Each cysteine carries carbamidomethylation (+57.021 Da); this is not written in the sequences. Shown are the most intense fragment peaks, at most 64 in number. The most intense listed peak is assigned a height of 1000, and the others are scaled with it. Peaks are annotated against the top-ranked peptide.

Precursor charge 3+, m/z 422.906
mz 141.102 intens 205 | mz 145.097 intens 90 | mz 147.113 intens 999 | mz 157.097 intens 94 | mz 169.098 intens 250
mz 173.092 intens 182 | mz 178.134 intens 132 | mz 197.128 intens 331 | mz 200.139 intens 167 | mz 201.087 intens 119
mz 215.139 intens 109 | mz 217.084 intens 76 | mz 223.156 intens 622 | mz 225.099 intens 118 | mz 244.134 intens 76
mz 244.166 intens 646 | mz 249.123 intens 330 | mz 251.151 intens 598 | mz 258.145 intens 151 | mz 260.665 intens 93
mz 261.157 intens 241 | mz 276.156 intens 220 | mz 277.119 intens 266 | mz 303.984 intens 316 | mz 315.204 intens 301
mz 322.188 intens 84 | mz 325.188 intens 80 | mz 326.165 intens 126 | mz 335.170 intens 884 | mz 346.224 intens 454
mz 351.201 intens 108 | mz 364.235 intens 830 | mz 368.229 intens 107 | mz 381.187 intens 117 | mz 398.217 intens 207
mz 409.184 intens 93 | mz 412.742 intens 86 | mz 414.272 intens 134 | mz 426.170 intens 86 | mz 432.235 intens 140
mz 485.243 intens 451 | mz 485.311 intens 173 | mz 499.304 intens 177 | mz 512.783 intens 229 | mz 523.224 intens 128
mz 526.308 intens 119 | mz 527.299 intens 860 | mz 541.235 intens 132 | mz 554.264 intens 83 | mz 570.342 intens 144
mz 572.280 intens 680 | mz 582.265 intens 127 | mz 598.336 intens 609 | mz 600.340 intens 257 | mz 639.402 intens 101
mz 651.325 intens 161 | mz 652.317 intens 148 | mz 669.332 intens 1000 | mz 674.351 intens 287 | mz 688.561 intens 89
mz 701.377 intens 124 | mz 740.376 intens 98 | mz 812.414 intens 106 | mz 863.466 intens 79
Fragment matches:
- y1 +K, 147.113
- y2 +P, 244.166
- y3 +A, 315.204
- y4 +V, 414.272
- y5 +A, 485.311
- y6 +D, 600.340
- y7 +T, 701.377
- y7 2+, 351.201
- y12 2+, 598.336
- b2 +AK, 200.139
- b4 +PA, 368.229
- b7-H2O 2+, 325.188
Candidate sequences: {"AKPAPTTDAVAPK": "99%"}
Molecular formula: C56H95N15O18
Monoisotopic mass: 1265.6980 Da
Matched intensity: 22%
Backbone bonds with an ion: 10 of 12
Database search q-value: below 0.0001
Measured neutral mass: 1265.696 Da
Further peaks fit a co-eluting peptide: HIIYAPSSHNK, 3+, precursor 422.89. Ions: b2 251.151, y2 261.157, b3 364.235, y3 398.217, b4 527.299, y5 572.280, y6 669.332, y7 740.376

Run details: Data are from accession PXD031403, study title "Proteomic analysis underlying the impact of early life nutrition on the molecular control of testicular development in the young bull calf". Taxon: Bos taurus. Conditions of this sample: material: testes parenchyma. enzyme=trypsin. The fragmentation method was HCD, and the measurements were made on Q Exactive.